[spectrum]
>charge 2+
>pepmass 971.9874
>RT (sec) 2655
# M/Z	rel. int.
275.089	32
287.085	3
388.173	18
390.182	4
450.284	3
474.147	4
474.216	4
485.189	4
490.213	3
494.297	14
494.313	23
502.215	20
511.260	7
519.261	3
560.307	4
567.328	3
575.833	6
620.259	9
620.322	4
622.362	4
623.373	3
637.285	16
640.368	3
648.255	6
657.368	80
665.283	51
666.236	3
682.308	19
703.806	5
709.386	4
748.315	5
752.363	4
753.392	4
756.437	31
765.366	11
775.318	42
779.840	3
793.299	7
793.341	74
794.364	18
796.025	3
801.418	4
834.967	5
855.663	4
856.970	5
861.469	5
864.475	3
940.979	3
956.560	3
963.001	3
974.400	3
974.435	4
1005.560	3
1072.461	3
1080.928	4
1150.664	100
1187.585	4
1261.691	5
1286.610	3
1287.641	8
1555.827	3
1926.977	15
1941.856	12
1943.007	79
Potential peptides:
1) (cam)-C(cam)GINYQPPTVVPGGDLAK	75%
Measured neutral mass: 1941.960 Da
Labelled peaks:
y6: 560.307
y7: 657.368
y8: 756.437
y10: 956.560
y12: 1150.664
y12++: 575.833
y15: 1555.827
y16++: 834.967
b2: 275.089
b3: 388.173
b4: 502.215
b5: 665.283
b6: 793.341
b10: 1187.585
b11: 1286.610
y12-NH3++: 567.328
y13-NH3: 1261.691
b4-NH3: 485.189
b5-NH3: 648.255
b6-H2O: 775.318
a5: 637.285
precursor-H2O++: 963.001
precursor: 1943.007
internal PGGDLA: 511.260
internal INYQ: 519.261

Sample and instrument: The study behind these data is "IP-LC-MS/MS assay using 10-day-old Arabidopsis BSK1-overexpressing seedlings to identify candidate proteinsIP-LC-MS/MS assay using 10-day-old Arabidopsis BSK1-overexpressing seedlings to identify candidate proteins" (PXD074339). Origin (species): Arabidopsis thaliana. Sample details: material: seedlings; time: 10 days; extract: anti-GFP immunoprecipitation. Digestion enzyme: trypsin. Peptides were fragmented with CID and the spectra were recorded on timsTOF Pro.